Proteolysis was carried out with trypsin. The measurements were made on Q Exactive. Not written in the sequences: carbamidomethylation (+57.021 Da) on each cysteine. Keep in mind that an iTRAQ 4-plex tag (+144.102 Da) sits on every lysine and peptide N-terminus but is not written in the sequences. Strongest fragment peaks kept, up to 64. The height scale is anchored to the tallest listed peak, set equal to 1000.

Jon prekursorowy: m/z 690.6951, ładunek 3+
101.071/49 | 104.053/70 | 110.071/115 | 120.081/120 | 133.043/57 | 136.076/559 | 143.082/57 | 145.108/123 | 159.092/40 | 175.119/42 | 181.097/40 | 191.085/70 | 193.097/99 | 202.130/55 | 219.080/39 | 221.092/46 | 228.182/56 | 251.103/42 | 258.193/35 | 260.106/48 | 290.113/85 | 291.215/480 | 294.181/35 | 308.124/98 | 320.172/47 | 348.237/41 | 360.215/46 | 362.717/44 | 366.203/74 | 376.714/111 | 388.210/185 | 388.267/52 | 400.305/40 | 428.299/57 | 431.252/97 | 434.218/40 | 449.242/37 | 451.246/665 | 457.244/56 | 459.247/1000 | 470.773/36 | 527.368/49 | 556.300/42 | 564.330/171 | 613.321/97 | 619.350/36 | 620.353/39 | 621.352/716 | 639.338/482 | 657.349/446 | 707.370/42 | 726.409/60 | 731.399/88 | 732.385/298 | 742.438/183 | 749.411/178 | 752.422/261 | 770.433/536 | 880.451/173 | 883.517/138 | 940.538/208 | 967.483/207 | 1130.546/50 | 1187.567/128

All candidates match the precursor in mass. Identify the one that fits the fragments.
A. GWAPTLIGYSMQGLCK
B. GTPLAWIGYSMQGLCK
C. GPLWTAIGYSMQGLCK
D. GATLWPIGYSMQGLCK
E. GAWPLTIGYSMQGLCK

Candidate A, GWAPTLIGYSMQGLCK. Matched b and y ions: 18 for A, 13 for B, 13 for C, 13 for D and 15 for E.

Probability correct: 99%
Peaks accounted for: 101.071 (imm. Q), 104.053 (imm. M), 133.043 (imm. C(cam)), 136.076 (imm. Y), 145.108 (cleaved tag), 159.092 (imm. W), 191.085 (int. SM-CO), 193.097 (int. GY-CO), 202.130 (b1+), 219.080 (int. SM), 221.092 (int. GY), 251.103 (int. YS), 260.106 (int. MQ), 290.113 (int. GYS-H2O), 291.215 (y1+), 308.124 (int. GYS), 360.215 (a2+), 388.210 (b2+), 431.252 (a3+), 434.218 (y2-NH3+), 451.246 (y2+), 459.247 (b3+), 556.300 (b4+), 564.330 (y3+), 621.352 (y4+), 639.338 (b5-H2O+), 657.349 (b5+), 707.370 (y11++), 732.385 (y5-NH3+), 742.438 (a6+), 749.411 (y5+), 752.422 (b6-H2O+), 770.433 (b6+), 880.451 (y6+), 883.517 (b7+), 940.538 (b8+), 967.483 (y7+), 1130.546 (y8+), 1187.567 (y9+)